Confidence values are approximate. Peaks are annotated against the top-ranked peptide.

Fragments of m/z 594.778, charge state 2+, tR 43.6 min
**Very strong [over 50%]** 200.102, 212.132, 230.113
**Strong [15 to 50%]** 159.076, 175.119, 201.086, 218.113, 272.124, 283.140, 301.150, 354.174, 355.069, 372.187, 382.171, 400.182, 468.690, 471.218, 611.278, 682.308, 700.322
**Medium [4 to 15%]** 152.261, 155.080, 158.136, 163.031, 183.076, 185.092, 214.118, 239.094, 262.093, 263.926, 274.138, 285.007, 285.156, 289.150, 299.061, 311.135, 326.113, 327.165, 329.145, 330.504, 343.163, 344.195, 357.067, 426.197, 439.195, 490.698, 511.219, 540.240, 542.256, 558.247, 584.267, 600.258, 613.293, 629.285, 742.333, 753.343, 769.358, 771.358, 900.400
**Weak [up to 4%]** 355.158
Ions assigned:
mz,ion
218.113,y2 +QA
289.150,y3 +A
159.076,b2 +SA
230.113,b3 +A
301.150,b4 +A
372.187,b5 +A
558.247,b7 +EG
629.285,b8 +A
700.322,b9 +A
771.358,b10 +A
900.400,b11 +E
200.102,y2-H2O
201.086,y2-NH3
272.124,y3-NH3
400.182,y4-H2O
471.218,y5-H2O
542.256,y6-H2O
613.293,y7-H2O
283.140,b4-H2O
354.174,b5-H2O
540.240,b7-H2O
611.278,b8-H2O
682.308,b9-H2O
753.343,b10-H2O
214.118,internal AAA
285.156,internal AAAA
311.135,internal EAQ-H2O
329.145,internal EAQ
Best hit: SAAAAEGAAAEAQA (confident, 99%)
Calculated monoisotopic mass: 1187.5418 Da
Share of listed intensity explained: 58%
Taxon: Chlamydomonas reinhardtii
Stretches of unproven order: S1-A2, E6-G7, Q13-A14

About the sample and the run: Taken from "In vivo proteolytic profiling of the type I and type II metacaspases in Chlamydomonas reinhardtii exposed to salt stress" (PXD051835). Organism of origin: Chlamydomonas reinhardtii. Proteolysis: trypsin. Mass spectrometer used: Q Exactive HF.